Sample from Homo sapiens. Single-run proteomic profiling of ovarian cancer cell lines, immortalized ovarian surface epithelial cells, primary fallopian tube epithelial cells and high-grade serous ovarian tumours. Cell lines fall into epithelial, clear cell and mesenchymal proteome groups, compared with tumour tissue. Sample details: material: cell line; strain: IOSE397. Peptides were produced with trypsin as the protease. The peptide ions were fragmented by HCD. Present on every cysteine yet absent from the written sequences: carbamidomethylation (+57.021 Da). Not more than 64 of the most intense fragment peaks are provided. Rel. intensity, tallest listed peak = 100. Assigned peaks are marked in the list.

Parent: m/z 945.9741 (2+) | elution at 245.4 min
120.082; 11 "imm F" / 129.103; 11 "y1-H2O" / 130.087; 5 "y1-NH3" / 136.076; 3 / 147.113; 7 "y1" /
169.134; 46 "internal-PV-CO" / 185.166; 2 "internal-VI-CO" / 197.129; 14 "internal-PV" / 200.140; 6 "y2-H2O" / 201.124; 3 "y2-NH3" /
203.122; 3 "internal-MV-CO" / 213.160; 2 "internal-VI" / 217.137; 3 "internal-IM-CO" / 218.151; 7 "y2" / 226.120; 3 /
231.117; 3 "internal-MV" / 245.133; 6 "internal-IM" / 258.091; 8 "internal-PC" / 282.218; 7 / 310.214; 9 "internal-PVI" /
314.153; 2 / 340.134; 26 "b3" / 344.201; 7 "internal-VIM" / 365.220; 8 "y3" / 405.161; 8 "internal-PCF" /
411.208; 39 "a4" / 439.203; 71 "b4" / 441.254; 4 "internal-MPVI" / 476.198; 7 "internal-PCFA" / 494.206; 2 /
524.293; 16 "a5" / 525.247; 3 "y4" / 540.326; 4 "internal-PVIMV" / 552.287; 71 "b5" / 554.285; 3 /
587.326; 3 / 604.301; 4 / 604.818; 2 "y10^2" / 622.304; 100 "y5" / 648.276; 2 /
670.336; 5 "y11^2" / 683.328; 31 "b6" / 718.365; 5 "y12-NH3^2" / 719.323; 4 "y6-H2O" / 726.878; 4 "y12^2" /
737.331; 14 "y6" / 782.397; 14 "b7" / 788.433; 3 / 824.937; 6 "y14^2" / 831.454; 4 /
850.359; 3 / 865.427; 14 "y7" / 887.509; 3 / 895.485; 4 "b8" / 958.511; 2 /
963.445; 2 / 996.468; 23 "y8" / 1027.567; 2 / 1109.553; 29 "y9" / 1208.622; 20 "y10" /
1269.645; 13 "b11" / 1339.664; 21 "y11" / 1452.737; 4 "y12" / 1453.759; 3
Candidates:
* [Gln->pyro-Glu]-QMPVIMVIMKDPCFAK (0.99)
Monoisotopic mass: 1889.9276 Da; Error: +3.2 ppm; Share of listed intensity explained: 93%; Cleavages seen: 14 of 15; From protein: Glutamine--fructose-6-phosphate aminotransferase [isomerizing] 2 (GFPT2, O94808); Residues: 587-602; Organism: Homo sapiens; Neutral mass: 1889.934 Da